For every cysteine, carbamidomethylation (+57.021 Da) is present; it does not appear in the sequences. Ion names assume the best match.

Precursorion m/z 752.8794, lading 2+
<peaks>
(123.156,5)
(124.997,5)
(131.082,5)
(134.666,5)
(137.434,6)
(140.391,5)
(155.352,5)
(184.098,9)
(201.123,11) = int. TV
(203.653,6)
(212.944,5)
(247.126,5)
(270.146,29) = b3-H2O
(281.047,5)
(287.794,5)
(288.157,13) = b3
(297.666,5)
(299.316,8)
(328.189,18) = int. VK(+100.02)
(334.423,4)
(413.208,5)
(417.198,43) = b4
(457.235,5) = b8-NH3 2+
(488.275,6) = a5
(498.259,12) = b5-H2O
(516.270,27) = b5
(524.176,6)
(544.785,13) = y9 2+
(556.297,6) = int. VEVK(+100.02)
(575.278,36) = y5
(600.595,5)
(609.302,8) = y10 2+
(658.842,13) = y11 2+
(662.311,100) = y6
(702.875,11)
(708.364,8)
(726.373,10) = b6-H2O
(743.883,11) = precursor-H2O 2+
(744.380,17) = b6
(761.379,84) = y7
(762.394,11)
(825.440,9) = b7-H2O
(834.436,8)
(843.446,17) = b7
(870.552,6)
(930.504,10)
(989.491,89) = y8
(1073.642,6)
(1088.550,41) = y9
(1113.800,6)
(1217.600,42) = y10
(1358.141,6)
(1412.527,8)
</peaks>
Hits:
1. STVEVK(+100.02)VSPTSDR: 0.99
Modifications: succinylation on K6
Chemical formula: C62H105N17O26
Monoisotopic mass: 1503.7417 Da
Mass error: +1.7 ppm
Share of listed intensity explained: 78%

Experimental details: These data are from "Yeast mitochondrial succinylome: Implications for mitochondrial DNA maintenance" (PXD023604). Taxon: Saccharomyces cerevisiae. The study maps lysine succinylation of proteins in purified mitochondria of Saccharomyces cerevisiae. Mitoplasts from wild type and an LSC1 deletion strain (succinyl-CoA ligase subunit) were analysed in biological triplicates, with anti-succinyllysine enrichment and a protein background aliquot. The sample: material: mitochondria (mitoplasts); genotype: wild type; extract: anti-succinyllysine enrichment. The peptides come from proteins digested with trypsin. Data were collected with HCD fragmentation on LTQ Orbitrap Elite.